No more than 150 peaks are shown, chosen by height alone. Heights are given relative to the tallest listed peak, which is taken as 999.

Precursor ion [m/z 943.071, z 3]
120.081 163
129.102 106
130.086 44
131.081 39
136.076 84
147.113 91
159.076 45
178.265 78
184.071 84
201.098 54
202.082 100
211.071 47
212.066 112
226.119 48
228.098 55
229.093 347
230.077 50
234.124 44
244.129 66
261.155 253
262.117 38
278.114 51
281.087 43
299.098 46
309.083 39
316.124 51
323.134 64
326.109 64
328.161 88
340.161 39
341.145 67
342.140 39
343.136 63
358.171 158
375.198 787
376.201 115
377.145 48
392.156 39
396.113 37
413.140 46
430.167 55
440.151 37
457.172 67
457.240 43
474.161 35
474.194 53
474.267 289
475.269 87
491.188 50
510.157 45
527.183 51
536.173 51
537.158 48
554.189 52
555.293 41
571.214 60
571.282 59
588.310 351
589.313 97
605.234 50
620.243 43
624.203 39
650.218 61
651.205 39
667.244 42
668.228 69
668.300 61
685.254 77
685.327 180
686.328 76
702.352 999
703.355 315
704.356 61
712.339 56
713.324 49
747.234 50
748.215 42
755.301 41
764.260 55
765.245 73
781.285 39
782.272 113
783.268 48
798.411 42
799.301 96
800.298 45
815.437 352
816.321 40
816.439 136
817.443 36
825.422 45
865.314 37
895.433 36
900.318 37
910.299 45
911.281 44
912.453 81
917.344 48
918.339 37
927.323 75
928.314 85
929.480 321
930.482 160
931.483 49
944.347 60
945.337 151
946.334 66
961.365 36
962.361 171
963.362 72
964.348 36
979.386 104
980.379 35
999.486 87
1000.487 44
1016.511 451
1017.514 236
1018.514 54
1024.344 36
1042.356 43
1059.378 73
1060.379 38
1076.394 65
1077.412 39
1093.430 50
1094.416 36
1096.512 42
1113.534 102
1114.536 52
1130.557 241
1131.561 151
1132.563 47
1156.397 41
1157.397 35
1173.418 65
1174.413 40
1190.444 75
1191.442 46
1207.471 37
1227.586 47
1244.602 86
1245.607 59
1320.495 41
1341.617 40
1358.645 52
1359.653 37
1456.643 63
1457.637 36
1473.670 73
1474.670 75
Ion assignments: y(6) at 702.352 | y(3) at 375.198 | y(9) at 1016.511 | y(7) at 815.437 | y(5) at 588.310 | internal-NN at 229.093 | y(8) at 929.480 | y(6) iso1 at 703.355 | y(4) at 474.267 | y(2) at 261.155 | y(10) at 1130.557 | y(9) iso1 at 1017.514 | y(6)-NH3 at 685.327 | b(9)-NH3 at 962.361 | imm(F) at 120.081 | y(8) iso1 at 930.482 | y(3)-NH3 at 358.171 | y(10) iso1 at 1131.561 | y(7) iso1 at 816.439 | y(3) iso1 at 376.201 | y(1)-H2O at 129.102 | b(9) at 979.386 | y(10)-NH3 at 1113.534 | internal-SN at 202.082 | y(5) iso1 at 589.313 | b(8)-NH3 at 799.301 | y(1) at 147.113 | internal-NNV at 328.161 | y(9)-NH3 at 999.486 | y(4) iso1 at 475.269 | y(11) at 1244.602 | internal-SN-H2O at 184.071 | imm(Y) at 136.076 | y(8)-NH3 at 912.453 | b(7)-NH3 at 685.254 | y(6)-NH3 iso1 at 686.328 | b(11)-NH3 at 1190.444 | y(13) iso1 at 1474.670 | y(13) at 1473.670 | b(9)-NH3 iso1 at 963.362 | b(5)-NH3 at 457.172 | y(2)-NH3 at 244.129 | b(10)-NH3 at 1076.394 | internal-NNN at 343.136 | y(13)-NH3 at 1456.643 | y(6) iso2 at 704.356 | b(6)-NH3 at 571.214 | y(5)-NH3 at 571.282 | y(11) iso1 at 1245.607 | b(3)-H2O at 228.098 | internal-SNNN at 430.167 | internal-NN-CO at 201.098 | y(9) iso2 at 1018.514 | b(5) at 474.194 | y(10)-NH3 iso1 at 1114.536 | y(12) at 1358.645 | internal-NY at 278.114 | internal-SNN at 316.124 | b(10) at 1093.430 | internal-NNFD at 491.188 | internal-DN at 230.077 | y(8) iso2 at 931.483 | internal-NFD at 377.145 | y(10) iso2 at 1132.563 | b(11)-NH3 iso1 at 1191.442 | b(8)-NH3 iso1 at 800.298 | b(2) at 159.076 | y(1)-NH3 at 130.086 | y(9)-NH3 iso1 at 1000.487 | internal-NF-CO at 234.124 | y(4)-NH3 at 457.240 | y(7)-NH3 at 798.411 | y(12)-NH3 at 1341.617 | b(8) at 816.321 | b(4)-H2O at 342.140 | internal-NNY at 392.156 | y(2)(2+) at 131.081 | internal-NF at 262.117 | b(11) at 1207.471 | y(12) iso1 at 1359.653 | y(7) iso2 at 817.443 | y(13)-NH3 iso1 at 1457.637
Potential peptides:
- GTSNNNNNYNNFDNNNSNINNVNNK (0.99)
Modified residues: none | Calculated mass: 2826.1938 Da | Bonds covered: 19 of 24 | Stretches of unproven order: G1-T2, S3-N5

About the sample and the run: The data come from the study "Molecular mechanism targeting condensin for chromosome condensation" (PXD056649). The analysed material came from Saccharomyces cerevisiae. Conditions of this sample: material: recombinant Sgo1 (350-590) with Ycg1 (6-932, delta 499-555)-Brn1 (384-529); treatment: BS3 crosslinking; extract: gel band, trypsin digest. Enzyme: trypsin. MS instrument: Orbitrap Fusion Lumos.